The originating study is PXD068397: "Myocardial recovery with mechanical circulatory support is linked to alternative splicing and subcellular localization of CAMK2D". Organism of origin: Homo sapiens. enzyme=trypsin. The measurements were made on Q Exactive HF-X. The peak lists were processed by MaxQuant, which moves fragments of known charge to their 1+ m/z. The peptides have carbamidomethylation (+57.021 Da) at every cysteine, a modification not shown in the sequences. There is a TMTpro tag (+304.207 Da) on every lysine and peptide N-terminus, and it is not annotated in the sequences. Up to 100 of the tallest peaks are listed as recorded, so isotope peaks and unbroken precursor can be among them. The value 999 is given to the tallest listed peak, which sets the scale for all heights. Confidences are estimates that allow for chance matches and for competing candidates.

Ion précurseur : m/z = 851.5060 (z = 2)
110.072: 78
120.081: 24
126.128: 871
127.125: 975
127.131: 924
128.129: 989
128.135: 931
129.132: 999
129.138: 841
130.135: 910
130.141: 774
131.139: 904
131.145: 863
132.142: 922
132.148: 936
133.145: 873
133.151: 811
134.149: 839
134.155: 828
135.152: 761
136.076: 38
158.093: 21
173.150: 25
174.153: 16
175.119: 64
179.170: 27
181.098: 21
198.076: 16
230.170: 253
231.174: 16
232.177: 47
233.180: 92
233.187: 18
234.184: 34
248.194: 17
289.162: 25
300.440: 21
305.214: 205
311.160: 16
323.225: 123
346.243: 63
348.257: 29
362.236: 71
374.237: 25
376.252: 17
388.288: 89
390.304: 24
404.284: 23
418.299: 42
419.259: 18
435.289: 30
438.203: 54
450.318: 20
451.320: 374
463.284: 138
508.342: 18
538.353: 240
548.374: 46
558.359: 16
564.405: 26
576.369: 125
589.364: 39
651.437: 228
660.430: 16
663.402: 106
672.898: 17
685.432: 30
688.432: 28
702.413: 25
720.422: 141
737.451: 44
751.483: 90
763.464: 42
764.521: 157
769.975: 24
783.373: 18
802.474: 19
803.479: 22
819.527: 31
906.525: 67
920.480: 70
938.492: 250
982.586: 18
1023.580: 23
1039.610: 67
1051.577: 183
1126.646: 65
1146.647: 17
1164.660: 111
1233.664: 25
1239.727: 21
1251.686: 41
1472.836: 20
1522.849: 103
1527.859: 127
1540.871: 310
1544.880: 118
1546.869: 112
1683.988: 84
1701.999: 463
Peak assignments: {"451.320": "y_1 +K", "538.353": "y_2 +S", "651.437": "y_3 +L", "764.521": "y_4 +I", "982.586": "y_5 +W[Dioxidation]", "1039.610": "y_6 +G", "1126.646": "y_7 +S", "1239.727": "y_8 +L", "362.236": "b_1 +G", "463.284": "b_2 +T", "576.369": "b_3 +L", "663.402": "b_4 +S", "720.422": "b_5 +G", "938.492": "b_6 +W[Dioxidation]", "1051.577": "b_7 +I", "1164.660": "b_8 +L", "1251.686": "b_9 +S", "558.359": "b_3-H2O", "702.413": "b_5-H2O", "920.480": "b_6-H2O", "1146.647": "b_8-H2O", "435.289": "a_2", "548.374": "a_3", "1023.580": "a_7", "1701.999": "precursor", "305.214": "tag ion", "126.128": "reporter ion", "127.125": "reporter ion", "127.131": "reporter ion", "128.129": "reporter ion", "128.135": "reporter ion", "129.132": "reporter ion", "129.138": "reporter ion", "130.135": "reporter ion", "130.141": "reporter ion", "131.139": "reporter ion", "131.145": "reporter ion", "132.142": "reporter ion", "132.148": "reporter ion", "133.145": "reporter ion", "133.151": "reporter ion", "134.149": "reporter ion", "134.155": "reporter ion", "135.152": "reporter ion"}
Best hit: GTLSGW[Dioxidation]ILSK (confidence 0.90)
Modified residues: dioxidation on W6 | Chemical formula: C65[13C]14H130N14[15N]4O22 | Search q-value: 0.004 | Protein: Calnexin (CANX, P27824) | Protein positions: 78-87 | Organism: Homo sapiens | Observed mass: 1700.997 Da | Order not shown by the fragments: none